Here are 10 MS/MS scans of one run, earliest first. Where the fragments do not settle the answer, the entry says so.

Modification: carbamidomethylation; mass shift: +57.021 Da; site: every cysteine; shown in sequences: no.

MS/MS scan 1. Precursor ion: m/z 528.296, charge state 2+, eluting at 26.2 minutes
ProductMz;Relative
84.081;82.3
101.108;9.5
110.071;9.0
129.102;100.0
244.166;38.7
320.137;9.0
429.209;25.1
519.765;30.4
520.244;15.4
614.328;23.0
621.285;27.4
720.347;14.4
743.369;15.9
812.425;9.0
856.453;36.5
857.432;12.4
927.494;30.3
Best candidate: KALEGGQQPK (0.99)
Mods: none
Species: Pseudomonas putida
Order taken from the database: G5-Q8, P9-K10
Marked peaks:
84.081	imm K-NH3
101.108	a1
129.102	y1-H2O
244.166	y2
614.328	y6
743.369	y7
812.425	b8
856.453	y8
927.494	y9

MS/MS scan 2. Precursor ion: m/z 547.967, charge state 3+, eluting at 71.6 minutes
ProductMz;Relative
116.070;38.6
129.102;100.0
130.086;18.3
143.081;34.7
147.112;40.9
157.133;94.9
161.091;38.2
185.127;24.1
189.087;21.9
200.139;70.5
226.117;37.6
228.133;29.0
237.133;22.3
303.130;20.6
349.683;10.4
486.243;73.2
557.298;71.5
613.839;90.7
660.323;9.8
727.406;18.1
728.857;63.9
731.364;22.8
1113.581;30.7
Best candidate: STNIITTEGHEALKK (0.90)
Mods: none
Species: Pseudomonas putida
Order taken from the database: S1-T2, T6-K14
Marked peaks:
129.102	y1-H2O
130.086	y1-NH3
147.112	y1
161.091	a2
189.087	b2
303.130	b3
557.298	y10²⁺
613.839	y11²⁺
727.406	y13²⁺
1113.581	y10

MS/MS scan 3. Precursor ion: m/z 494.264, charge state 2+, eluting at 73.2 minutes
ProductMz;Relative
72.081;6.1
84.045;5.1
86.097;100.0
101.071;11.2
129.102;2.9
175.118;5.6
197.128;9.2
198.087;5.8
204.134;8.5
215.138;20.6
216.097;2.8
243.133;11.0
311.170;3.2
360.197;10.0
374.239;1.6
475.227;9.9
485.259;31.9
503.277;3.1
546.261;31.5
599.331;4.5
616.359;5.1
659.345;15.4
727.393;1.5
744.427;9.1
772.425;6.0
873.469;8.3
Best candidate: QSLLADANR (0.99)
Mods: none
Species: Pseudomonas putida
Order taken from the database: Q1-S2, A7-N8
Marked peaks:
84.045	imm Q-NH3
86.097	imm L/I
101.071	a1
175.118	y1
198.087	b2-H2O
216.097	b2
311.170	b3-H2O
360.197	y3
475.227	y4
485.259	parent-H2O²⁺
546.261	y5
659.345	y6
772.425	y7
Likely interfering peptide: IEQLEAVGK (2+), giving y2 204.134, b2 243.133, y4 374.239, y5 503.277, y6 616.359, y7 744.427, y8 873.469

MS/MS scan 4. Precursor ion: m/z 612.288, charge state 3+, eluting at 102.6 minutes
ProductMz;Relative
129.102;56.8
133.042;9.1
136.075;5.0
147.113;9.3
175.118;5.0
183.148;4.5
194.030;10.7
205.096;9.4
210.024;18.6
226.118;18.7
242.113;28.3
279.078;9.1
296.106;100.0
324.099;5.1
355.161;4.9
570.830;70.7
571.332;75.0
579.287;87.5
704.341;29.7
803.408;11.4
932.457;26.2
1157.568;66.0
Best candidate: CYSGPLPQEVTYHQR (0.90)
Mods: only the fixed ones
Species: Pseudomonas putida
Order taken from the database: C1-Y2, S3-L6, P7-Q8, T11-Q14
Marked peaks:
133.042	a1
136.075	imm Y
175.118	y1
226.118	int(PQ)
242.113	int(SGP)
296.106	a2
324.099	b2
355.161	int(PQE)
579.287	y9²⁺
704.341	y5
803.408	y6
932.457	y7
1157.568	y9

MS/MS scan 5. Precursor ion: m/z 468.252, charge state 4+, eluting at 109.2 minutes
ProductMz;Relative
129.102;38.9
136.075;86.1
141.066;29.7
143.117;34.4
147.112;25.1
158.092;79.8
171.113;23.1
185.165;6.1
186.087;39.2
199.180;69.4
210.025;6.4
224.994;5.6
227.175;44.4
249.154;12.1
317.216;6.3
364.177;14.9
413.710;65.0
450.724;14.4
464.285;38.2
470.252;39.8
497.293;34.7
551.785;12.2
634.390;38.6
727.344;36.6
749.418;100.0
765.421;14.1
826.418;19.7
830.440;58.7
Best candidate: LIVAAEGNYLVDDHGRK (0.90)
Mods: none
Species: Pseudomonas putida
Order taken from the database: V3-N8, H14-R16
Marked peaks:
129.102	y1-H2O
136.075	imm Y
143.117	int(VA-CO)
147.112	y1
171.113	int(VA)
199.180	a2
227.175	b2
249.154	y4²⁺
364.177	y6²⁺
413.710	y7²⁺
470.252	y8²⁺
497.293	y4
551.785	y9²⁺
727.344	y6
826.418	y7

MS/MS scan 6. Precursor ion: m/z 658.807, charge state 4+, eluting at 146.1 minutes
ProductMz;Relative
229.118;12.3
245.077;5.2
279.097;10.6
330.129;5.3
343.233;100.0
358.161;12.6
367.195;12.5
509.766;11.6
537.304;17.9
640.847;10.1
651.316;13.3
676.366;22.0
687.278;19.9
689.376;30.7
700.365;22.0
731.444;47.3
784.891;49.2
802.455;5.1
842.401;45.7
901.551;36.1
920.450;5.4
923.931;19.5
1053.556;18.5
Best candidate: IDEVDDVYDGCANINHIYTIHR (0.99)
Mods: only the fixed ones
Species: Pseudomonas putida
Order taken from the database: I1-D2, V4-D6, G10-C11, N13-I14, N15-H16, Y18-R22
Marked peaks:
229.118	b2
245.077	int(DE)
279.097	int(YD)
330.129	int(VDD)
358.161	b3
640.847	y10²⁺
676.366	y11²⁺
687.278	b6
689.376	y5
784.891	y13²⁺
802.455	y6
842.401	y14²⁺
923.931	y15²⁺
1053.556	y8

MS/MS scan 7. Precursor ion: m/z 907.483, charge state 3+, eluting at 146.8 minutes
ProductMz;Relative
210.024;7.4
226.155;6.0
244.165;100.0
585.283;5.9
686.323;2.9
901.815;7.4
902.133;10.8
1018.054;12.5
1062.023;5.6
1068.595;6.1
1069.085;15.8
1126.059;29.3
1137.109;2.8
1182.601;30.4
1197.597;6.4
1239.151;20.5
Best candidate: AFTQHTGIVAPLDRANVDTDQIIPK (0.45) / AFTQHTGLVAPLDRANVDTDQIIPK (0.45)
The sequence fits with Ile and with Leu.
Marked peaks, assuming the first:
226.155	y2-H2O
244.165	y2
585.283	b5
686.323	b6
901.815	parent-NH3³⁺
1018.054	y19²⁺
1062.023	b20²⁺
1068.595	y20²⁺
1126.059	b21²⁺
1137.109	y21²⁺
1182.601	b22²⁺
1239.151	b23²⁺

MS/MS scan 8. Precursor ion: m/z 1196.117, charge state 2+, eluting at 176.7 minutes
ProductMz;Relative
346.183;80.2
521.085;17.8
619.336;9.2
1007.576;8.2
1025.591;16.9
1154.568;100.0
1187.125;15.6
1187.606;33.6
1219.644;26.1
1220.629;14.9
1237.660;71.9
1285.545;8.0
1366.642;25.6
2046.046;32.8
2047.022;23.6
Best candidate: KFEFSSLVTDPDIRVPVDGNR (0.60)
Marked peaks:
346.183	y3
619.336	y11²⁺
1007.576	y9-H2O
1025.591	y9
1154.568	b10
1187.606	parent-NH3²⁺
1219.644	y11-H2O
1220.629	y11-NH3
1237.660	y11
1366.642	b12
2046.046	b18

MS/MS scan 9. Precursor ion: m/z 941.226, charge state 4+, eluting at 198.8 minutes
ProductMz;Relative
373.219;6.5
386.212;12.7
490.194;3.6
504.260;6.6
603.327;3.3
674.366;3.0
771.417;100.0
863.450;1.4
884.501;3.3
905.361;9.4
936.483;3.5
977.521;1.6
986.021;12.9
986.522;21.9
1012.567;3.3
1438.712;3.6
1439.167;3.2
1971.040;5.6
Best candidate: LAHELLADLHKETVDWVPNYDGTEMIPAVMPTR (0.90)
Mods: none
Species: Pseudomonas putida
Order taken from the database: L1-W16, P18-M25, P31-R33
Marked peaks:
373.219	y3
386.212	y7²⁺
490.194	int(PNYD)
504.260	y4
603.327	y5
674.366	y6
771.417	y7
884.501	y8
936.483	b16²⁺
986.021	b17²⁺
986.522	b17²⁺ isotope
1971.040	b17

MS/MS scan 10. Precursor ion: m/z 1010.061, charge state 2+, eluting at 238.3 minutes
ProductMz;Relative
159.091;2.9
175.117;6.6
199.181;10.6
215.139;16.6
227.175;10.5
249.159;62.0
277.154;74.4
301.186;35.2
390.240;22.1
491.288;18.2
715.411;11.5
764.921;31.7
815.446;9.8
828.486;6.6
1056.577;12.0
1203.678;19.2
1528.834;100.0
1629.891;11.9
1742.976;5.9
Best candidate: YILTPDIFDIIANTKPGK (0.90)
Mods: none
Species: Pseudomonas putida
Order taken from the database: Y1-I2, P5-I7, F8-I10, A12-K15, P16-K18
Marked peaks:
199.181	int(IL-CO)
215.139	int(LT)
227.175	int(IL)
249.159	a2
277.154	b2
301.186	y3
390.240	b3
491.288	b4
715.411	y7
764.921	y14²⁺
815.446	y15²⁺
828.486	y8
1203.678	y11
1528.834	y14
1629.891	y15
1742.976	y16

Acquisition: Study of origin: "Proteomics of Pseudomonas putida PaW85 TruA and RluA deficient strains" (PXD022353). Source organism: Pseudomonas putida KT2440. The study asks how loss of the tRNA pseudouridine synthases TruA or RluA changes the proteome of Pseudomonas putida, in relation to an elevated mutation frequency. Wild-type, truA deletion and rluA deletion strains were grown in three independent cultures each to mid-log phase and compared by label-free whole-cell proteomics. The sample: strain: PaW85 (KT2440 isogenic); material: whole cells; genotype: wild type; medium: M9 glucose + casamino acids; time: mid-log phase. The protein sample was treated with trypsin for digestion. Instrument for these spectra: LTQ Orbitrap XL.